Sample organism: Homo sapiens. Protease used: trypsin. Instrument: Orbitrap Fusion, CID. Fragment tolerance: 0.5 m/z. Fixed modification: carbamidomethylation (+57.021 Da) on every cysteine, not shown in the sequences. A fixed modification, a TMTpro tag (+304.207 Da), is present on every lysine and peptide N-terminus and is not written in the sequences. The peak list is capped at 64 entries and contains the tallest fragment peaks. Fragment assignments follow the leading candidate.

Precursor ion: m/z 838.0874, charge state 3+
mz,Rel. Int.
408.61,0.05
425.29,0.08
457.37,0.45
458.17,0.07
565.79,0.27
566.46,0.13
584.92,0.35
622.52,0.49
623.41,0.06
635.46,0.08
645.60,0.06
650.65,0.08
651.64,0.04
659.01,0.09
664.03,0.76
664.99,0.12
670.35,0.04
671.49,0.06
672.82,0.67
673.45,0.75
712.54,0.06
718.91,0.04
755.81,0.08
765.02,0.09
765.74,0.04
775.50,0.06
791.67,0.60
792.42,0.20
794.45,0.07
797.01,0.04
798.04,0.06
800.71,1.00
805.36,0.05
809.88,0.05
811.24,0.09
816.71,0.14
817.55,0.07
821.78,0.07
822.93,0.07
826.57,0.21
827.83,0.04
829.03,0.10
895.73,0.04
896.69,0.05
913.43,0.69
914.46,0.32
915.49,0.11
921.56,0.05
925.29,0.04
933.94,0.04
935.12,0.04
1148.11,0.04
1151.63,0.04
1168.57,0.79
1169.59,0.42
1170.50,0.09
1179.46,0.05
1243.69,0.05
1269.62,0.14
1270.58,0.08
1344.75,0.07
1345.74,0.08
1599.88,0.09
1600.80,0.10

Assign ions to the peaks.
408.61 is y7++, 457.37 is y8++, 565.79 is b9++, 584.92 is y11++, 622.52 is b10++, 635.46 is y12++, 664.03 is b11-H2O++, 671.49 is b4, 672.82 is b11++, 712.54 is b12-H2O++, 765.02 is b13++, 791.67 is b14-H2O++, 800.71 is b14++, 913.43 is y8, 914.46 is y8 13C, 921.56 is y18++, 1151.63 is y11-NH3, 1168.57 is y11, 1243.69 is b10, 1269.62 is y12, 1270.58 is y12 13C, 1344.75 is b11, 1599.88 is b14, 1600.80 is b14 13C

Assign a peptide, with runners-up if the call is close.
AHASPFSGALTPSAPPGPEM(ox)NR
Conf.: 98%
Other contenders: none

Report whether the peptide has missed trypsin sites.
Missed cleavages: none.